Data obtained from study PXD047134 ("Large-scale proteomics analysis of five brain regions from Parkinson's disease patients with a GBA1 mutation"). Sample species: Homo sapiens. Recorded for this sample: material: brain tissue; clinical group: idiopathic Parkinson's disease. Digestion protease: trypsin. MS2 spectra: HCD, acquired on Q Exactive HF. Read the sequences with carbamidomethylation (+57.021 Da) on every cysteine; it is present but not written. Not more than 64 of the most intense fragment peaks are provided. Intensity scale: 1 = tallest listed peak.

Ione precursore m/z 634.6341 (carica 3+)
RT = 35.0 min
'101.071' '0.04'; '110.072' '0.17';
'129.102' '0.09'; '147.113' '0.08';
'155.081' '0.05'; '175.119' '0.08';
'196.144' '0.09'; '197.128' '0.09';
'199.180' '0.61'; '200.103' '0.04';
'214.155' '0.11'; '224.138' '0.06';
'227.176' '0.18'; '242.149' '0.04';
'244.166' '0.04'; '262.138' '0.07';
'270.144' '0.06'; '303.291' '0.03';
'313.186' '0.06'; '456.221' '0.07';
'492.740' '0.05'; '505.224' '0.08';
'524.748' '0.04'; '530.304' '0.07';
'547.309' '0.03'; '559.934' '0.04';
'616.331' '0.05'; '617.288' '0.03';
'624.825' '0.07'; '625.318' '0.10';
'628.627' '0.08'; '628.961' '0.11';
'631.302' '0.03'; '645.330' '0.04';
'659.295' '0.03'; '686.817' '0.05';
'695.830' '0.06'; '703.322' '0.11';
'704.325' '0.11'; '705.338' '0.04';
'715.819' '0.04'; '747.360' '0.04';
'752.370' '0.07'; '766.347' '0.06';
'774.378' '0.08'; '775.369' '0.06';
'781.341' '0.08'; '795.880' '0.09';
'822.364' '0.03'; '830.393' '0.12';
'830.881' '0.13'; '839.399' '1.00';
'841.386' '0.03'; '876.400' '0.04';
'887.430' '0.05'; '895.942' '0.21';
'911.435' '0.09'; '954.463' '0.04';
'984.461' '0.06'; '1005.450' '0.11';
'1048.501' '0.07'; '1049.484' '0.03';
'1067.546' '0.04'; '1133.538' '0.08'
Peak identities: a1 101.07, immonium H 110.07, y1 175.12, a2 214.16, b2-H2O 224.14, b2 242.15, y7^2 456.22, y8^2 524.75, y4 530.30, precursor-H2O^3 628.63, precursor-NH3^3 628.96, y5 645.33, b6-H2O 705.34, y11^2 715.82, y6 774.38, y12^2 781.34, y13-NH3^2 822.36, y13^2 830.88, y14^2 887.43, y7 911.44, y8 1048.50
ID: QLVMNHMHHEDQQVR [0.99]
Modified residues: none; Molecular formula: C78H124N28O24S2; Theoretical neutral mass: 1900.8785 Da; Precursor mass error: +1.1 ppm; Share of listed intensity explained: 26%; Bond coverage: 10 of 14; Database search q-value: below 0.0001; Protein match: V-type proton ATPase subunit H (ATP6V1H, Q9UI12); Position in protein: 435-449; Protein's organism: Homo sapiens; Neutral mass: 1900.880 Da; Stretches of unproven order: N5-M7, Q12-V14
Apparently also in the isolation window: IISSIEQKEENKGGEDK [z=3] - y1 147.11, b2 227.18, y2 262.14, y5 505.22, y7 747.36, y9 1005.45, y10 1133.54